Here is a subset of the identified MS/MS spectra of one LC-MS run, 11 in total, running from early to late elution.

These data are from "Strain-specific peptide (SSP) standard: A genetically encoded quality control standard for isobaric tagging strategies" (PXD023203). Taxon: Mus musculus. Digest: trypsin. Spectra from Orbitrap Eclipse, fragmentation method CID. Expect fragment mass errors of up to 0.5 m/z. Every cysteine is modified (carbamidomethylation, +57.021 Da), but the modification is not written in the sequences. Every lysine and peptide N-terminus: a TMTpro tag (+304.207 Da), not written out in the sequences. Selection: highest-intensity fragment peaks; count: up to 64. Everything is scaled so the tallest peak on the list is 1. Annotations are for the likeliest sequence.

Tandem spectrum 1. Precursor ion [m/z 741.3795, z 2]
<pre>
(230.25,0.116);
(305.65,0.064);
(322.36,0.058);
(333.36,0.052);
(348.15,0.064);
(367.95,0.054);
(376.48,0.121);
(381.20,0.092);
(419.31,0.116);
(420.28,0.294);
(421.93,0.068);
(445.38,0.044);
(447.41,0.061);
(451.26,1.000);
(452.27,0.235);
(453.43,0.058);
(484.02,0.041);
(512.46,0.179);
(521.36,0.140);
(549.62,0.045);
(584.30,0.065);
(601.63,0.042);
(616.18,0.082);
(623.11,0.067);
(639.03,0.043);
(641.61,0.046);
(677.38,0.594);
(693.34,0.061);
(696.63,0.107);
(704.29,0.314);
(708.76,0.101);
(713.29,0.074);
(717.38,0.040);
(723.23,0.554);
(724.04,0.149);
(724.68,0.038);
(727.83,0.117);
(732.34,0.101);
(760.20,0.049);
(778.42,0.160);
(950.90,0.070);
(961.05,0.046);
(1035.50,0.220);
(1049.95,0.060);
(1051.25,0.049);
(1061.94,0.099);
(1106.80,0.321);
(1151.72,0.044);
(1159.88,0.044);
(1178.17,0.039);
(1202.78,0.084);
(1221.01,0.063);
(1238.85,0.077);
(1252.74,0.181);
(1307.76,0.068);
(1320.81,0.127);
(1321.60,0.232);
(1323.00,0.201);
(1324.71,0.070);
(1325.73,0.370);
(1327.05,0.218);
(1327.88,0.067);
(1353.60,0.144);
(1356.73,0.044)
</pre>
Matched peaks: {"y3 +ASR": 333.36, "y5 +ST": 521.36, "y8 +GAE": 778.42, "y11 +GAE": 1035.50, "y12 +A": 1106.80, "b1 +A": 376.48, "b2 +A": 447.41, "b5 +GAE": 704.29, "b12": 1307.76, "b11-H2O": 1202.78, "a2": 419.31, "prec-H2O^2+": 732.34}
Sequence: AAGAEGAESTASR
Confidence: confident
Not ruled out: none
Bond coverage: 6 of 12

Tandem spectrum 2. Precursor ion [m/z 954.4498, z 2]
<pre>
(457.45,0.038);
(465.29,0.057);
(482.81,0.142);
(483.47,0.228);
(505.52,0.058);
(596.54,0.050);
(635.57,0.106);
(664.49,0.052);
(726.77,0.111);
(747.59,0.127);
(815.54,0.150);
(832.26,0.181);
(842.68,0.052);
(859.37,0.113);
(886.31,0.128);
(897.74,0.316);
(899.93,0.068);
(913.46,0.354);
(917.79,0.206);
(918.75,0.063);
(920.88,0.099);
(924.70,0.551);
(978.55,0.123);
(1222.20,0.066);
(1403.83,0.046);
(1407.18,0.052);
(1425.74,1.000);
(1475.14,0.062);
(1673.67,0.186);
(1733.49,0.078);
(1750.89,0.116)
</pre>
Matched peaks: {"y5": 483.47, "y15": 1403.83, "b2 +EA": 505.52, "b7": 978.55, "b12": 1425.74, "y5-H2O": 465.29, "y10-NH3": 913.46}
Sequence: EAGSEAESSSADPGPGR
Confidence: fairly confident
Not ruled out: none
Bond coverage: 3 of 16

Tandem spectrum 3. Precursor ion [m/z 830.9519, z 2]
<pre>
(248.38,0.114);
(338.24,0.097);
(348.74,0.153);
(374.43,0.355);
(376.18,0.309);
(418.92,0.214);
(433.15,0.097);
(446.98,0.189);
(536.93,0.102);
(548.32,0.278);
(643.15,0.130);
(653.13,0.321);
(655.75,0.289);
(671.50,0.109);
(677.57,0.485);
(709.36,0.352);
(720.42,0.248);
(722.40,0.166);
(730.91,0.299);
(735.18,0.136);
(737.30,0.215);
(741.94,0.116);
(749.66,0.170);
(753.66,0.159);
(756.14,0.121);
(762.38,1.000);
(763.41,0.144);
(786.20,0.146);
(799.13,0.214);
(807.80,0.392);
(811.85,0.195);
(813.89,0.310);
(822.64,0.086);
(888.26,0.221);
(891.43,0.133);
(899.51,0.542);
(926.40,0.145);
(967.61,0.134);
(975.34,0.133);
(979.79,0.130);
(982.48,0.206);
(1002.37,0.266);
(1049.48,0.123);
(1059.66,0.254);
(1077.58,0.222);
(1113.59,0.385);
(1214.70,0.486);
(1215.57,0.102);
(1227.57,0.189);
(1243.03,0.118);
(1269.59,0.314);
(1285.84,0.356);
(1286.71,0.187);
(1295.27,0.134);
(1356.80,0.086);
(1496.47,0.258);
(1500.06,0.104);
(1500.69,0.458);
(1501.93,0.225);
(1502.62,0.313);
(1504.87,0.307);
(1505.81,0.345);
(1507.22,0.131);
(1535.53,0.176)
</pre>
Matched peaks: {"y6": 548.32, "y8 +TL": 762.38, "y11 +SID": 1077.58, "y12 +H": 1214.70, "y13 +A": 1285.84, "b1 +A": 376.18, "b4 +AHS": 671.50, "b6 +ID": 899.51, "b8 +TL": 1113.59, "b7-H2O": 982.48, "y8 iso1": 763.41, "y12 iso1": 1215.57, "y13 iso1": 1286.71}
Sequence: AAHSIDTLGSASAR
Confidence: fairly confident
Not ruled out: none
Bond coverage: 6 of 13

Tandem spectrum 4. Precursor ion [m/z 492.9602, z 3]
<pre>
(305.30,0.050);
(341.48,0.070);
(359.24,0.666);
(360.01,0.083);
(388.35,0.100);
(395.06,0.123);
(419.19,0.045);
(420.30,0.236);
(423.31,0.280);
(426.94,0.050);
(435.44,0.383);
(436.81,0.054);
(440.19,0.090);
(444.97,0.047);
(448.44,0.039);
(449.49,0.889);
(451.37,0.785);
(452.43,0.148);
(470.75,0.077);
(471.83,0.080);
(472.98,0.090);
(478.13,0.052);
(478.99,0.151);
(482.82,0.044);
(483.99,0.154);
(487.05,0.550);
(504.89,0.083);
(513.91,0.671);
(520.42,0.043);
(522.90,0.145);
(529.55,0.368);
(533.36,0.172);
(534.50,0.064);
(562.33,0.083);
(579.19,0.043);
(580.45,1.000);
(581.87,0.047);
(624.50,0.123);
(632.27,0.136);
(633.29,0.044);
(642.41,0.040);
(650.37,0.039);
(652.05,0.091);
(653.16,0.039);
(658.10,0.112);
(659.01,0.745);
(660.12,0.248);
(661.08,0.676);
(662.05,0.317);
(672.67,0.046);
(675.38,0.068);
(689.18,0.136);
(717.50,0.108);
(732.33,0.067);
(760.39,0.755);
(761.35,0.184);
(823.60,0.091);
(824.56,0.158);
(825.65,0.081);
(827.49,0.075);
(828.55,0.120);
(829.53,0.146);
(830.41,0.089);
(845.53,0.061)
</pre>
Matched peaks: {"y1 +K": 451.37, "y2 +E": 580.45, "y3 +H": 717.50, "y3^2+": 359.24, "y4^2+ +A": 395.06, "y5 +G": 845.53, "y5^2+": 423.31, "y6^2+ +V": 472.98, "y7^2+ +I": 529.55, "b1 +D": 420.30, "b2 +I": 533.36, "b3 +V": 632.27, "b5 +GA": 760.39, "b6^2+ +H": 449.49, "b7^2+ +E": 513.91, "y2-H2O": 562.33, "b7-H2O^2+": 504.89, "prec-H2O^3+": 487.05, "y1 iso1": 452.43, "b2 iso1": 534.50, "b3 iso1": 633.29, "b5 iso1": 761.35}
Sequence: DIVGAHEK
Confidence: confident
Not ruled out: none
Bond coverage: 7 of 7

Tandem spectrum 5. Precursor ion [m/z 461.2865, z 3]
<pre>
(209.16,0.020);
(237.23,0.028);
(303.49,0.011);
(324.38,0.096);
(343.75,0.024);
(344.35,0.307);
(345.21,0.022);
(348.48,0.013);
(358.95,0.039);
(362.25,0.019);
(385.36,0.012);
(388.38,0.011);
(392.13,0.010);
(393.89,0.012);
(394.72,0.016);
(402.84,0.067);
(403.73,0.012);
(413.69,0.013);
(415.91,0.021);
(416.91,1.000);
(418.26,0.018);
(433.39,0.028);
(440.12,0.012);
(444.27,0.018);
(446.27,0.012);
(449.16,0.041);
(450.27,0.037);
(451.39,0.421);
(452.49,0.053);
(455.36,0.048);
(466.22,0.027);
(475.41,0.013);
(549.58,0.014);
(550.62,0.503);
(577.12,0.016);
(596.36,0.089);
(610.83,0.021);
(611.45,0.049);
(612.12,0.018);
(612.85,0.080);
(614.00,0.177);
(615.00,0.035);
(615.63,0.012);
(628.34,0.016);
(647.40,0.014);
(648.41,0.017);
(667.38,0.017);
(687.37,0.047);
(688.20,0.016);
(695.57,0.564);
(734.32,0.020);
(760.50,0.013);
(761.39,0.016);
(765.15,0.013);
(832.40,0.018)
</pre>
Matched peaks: {"y1 +K": 451.39, "y2 +V": 550.62, "y3 +H": 687.37, "y3^2+": 344.35, "b2 +GS": 449.16, "b3 +F": 596.36, "b4 +V": 695.57, "b5^2+ +H": 416.91, "b6^2+ +V": 466.22, "y1-H2O": 433.39, "y1 iso1": 452.49, "y3 iso1": 688.20}
Sequence: GSFVHVK
Confidence: confident
Not ruled out: none
Bond coverage: 5 of 6

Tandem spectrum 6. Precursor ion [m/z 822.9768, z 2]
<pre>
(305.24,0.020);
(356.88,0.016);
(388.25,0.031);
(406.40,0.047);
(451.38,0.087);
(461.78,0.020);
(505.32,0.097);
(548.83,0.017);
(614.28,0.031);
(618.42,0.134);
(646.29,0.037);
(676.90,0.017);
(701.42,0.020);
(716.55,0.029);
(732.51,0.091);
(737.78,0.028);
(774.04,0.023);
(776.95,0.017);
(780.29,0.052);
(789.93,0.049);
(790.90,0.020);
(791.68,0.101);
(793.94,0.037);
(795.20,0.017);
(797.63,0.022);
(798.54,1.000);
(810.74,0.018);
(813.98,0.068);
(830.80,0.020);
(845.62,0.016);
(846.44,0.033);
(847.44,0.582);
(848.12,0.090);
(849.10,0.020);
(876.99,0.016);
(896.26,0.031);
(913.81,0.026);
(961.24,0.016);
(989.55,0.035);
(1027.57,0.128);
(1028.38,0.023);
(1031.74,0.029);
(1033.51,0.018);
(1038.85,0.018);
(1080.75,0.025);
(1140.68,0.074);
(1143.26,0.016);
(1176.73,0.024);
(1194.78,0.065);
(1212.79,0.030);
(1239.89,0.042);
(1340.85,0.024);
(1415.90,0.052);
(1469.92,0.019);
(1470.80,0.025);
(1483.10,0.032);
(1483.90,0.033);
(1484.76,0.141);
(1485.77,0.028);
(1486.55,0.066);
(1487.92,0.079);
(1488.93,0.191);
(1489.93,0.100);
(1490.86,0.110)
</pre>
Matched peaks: {"y1 +K": 451.38, "y3 +SY": 701.42, "y4 +P": 798.54, "y6 +ND": 1027.57, "y7 +I": 1140.68, "y8 +V": 1239.89, "b1 +T": 406.40, "b2 +V": 505.32, "b3 +I": 618.42, "b4 +N": 732.51, "b5 +D": 847.44, "b7 +PS": 1031.74, "b8 +Y": 1194.78, "b8-H2O": 1176.73, "prec-H2O^2+": 813.98, "y6 iso1": 1028.38}
Sequence: TVINDPSYK
Confidence: confident
Not ruled out: none
Bond coverage: 8 of 8

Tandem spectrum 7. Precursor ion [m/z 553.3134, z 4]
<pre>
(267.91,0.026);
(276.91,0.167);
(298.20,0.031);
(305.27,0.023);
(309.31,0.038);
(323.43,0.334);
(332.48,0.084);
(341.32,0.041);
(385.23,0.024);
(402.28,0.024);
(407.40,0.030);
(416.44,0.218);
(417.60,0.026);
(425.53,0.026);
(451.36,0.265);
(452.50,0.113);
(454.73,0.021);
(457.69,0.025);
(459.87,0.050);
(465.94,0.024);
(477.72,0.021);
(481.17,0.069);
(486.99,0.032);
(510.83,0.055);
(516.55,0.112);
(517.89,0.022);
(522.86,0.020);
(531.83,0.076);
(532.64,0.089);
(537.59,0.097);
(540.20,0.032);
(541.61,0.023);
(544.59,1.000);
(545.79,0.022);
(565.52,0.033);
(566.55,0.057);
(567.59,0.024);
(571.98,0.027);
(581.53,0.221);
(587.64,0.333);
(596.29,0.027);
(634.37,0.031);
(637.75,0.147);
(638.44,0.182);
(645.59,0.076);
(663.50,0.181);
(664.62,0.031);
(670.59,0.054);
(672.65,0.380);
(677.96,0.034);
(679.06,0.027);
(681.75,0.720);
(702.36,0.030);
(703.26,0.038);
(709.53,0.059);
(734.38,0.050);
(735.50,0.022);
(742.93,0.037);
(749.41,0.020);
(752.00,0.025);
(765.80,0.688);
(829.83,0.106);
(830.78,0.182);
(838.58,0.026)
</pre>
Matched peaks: {"y1 +K": 451.36, "y2^2+ +T": 276.91, "b3 +AYG": 596.29, "b4 +I": 709.53, "b5 +E": 838.58, "b8^2+ +SHV": 581.53, "b9^2+ +L": 637.75, "b10^2+ +S": 681.75, "b12^2+ +PA": 765.80, "b13^2+ +E": 829.83, "y3-H2O": 663.50, "y7-H2O^2+": 516.55, "b10-H2O^2+": 672.65, "y3-H2O iso1": 664.62}
Sequence: AYGIESHVLSPAETK
Confidence: confident
Not ruled out: none
Bond coverage: 9 of 14

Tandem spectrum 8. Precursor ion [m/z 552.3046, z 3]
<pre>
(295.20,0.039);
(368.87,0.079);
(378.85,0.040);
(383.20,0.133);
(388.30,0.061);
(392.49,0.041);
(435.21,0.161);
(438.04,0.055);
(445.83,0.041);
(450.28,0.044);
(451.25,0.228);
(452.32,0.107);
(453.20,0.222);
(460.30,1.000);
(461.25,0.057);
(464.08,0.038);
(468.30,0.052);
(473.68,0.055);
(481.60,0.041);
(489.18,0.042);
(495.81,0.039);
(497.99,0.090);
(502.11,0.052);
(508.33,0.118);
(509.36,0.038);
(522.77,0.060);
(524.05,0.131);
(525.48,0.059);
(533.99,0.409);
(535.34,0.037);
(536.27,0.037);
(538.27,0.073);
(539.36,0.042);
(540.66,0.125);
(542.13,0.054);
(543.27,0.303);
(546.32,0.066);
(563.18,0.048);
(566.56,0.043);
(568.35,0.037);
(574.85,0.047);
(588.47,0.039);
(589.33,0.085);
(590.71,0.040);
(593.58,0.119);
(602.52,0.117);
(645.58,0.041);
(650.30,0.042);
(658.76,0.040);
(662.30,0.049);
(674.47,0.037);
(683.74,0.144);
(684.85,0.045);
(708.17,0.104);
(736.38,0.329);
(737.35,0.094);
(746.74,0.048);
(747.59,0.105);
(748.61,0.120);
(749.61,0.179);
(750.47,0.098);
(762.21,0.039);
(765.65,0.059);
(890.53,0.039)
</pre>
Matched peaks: {"y1 +K": 451.25, "y2 +G": 508.33, "y4^2+ +PC": 383.20, "y6^2+ +PG": 460.30, "y7^2+ +F": 533.99, "y8^2+ +H": 602.52, "b2 +FH": 589.33, "b3 +F": 736.38, "b5 +PG": 890.53, "b5^2+": 445.83, "y3-H2O": 650.30, "y2 iso1": 509.36, "b3 iso1": 737.35}
Sequence: FHFPGPCGK
Confidence: fairly confident
Not ruled out: none
Bond coverage: 6 of 8

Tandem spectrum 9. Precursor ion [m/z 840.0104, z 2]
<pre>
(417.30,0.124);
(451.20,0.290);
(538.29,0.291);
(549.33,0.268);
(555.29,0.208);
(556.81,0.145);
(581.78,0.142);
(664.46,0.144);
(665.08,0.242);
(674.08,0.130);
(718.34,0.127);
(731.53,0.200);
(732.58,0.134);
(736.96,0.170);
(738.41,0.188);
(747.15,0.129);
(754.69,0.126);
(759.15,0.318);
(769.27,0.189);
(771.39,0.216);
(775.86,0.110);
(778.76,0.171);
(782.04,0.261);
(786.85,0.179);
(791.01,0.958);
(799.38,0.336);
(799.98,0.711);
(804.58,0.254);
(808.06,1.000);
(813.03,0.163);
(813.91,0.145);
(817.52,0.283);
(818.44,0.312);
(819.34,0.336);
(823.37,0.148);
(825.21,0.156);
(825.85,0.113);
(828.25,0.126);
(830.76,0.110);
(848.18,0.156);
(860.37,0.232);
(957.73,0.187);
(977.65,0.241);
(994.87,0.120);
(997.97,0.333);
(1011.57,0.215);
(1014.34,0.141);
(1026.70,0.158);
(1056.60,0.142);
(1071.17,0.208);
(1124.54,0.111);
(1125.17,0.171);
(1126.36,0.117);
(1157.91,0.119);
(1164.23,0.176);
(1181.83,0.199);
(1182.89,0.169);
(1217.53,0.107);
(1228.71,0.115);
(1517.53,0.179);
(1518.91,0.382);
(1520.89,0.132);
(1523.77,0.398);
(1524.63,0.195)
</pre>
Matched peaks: {"y1 +K": 451.20, "y2 +S": 538.29, "y5 +PAL": 819.34, "y7 +TG": 977.65, "y8 +F": 1124.54, "b2 +HL": 555.29, "b5 +FTG": 860.37, "b9": 1228.71}
Sequence: HLFTGPALSK
Confidence: fairly confident
Not ruled out: none
Bond coverage: 5 of 9

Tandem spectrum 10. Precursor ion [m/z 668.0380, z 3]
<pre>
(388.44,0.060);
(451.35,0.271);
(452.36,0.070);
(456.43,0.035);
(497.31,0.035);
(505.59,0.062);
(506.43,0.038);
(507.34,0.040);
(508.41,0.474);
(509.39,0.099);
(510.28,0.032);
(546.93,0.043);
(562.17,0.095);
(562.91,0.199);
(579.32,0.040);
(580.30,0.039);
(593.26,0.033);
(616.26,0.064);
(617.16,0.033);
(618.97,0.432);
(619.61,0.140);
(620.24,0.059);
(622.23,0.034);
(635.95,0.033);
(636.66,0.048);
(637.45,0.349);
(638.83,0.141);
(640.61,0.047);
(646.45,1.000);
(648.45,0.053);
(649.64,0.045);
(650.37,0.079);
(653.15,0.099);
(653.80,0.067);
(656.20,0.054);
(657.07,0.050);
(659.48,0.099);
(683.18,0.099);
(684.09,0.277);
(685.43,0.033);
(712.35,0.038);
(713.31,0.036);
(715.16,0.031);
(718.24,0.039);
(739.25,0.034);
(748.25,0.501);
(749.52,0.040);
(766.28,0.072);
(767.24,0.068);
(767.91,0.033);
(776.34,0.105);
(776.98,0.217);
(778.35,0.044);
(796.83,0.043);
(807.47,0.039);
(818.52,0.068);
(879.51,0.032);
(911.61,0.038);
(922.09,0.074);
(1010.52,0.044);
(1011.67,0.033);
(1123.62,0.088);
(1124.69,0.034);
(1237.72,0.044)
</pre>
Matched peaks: {"y1 +K": 451.35, "y2 +G": 508.41, "y3 +E": 637.45, "y5 +LE": 879.51, "b5": 911.61, "b6 +V": 1010.52, "b7 +L": 1123.62, "b7^2+": 562.17, "b8^2+ +L": 618.97, "b9^2+ +E": 683.18, "b10^2+ +E": 748.25, "b11^2+ +G": 776.34, "b3-H2O": 650.37, "y1 iso1": 452.36, "y2 iso1": 509.39, "b6 iso1": 1011.67, "b7 iso1": 1124.69}
Sequence: AEYNEVLLEEGK
Confidence: confident
Not ruled out: none
Bond coverage: 7 of 11

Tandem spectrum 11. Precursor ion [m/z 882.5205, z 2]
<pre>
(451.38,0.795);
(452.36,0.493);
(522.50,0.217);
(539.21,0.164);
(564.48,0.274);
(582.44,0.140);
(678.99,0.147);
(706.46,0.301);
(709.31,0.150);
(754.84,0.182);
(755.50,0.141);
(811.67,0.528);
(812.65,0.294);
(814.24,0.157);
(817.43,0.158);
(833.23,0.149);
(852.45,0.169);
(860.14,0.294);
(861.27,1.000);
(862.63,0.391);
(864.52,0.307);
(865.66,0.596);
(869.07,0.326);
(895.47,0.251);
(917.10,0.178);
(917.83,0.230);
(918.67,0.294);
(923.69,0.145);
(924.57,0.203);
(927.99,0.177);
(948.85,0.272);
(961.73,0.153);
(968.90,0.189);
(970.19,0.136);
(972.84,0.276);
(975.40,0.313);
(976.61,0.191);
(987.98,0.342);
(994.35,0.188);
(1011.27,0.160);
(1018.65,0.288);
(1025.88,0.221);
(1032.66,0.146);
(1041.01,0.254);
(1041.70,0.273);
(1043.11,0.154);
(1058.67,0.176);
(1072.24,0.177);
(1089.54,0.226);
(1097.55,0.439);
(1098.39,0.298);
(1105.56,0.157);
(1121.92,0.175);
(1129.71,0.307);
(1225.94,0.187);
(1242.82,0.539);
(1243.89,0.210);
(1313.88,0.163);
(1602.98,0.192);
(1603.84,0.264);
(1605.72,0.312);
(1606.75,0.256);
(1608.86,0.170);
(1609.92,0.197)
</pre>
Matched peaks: {"y1 +K": 451.38, "y2 +A": 522.50, "y4 +AI": 706.46, "y8": 1225.94, "b2 +FS": 539.21, "b4 +GL": 709.31, "b5 +W": 895.47, "b6 +Y": 1058.67, "b7 +A": 1129.71, "b8 +I": 1242.82, "b9 +A": 1313.88, "b8 iso1": 1243.89}
Sequence: FSGLWYAIAK
Confidence: confident
Not ruled out: none
Bond coverage: 7 of 9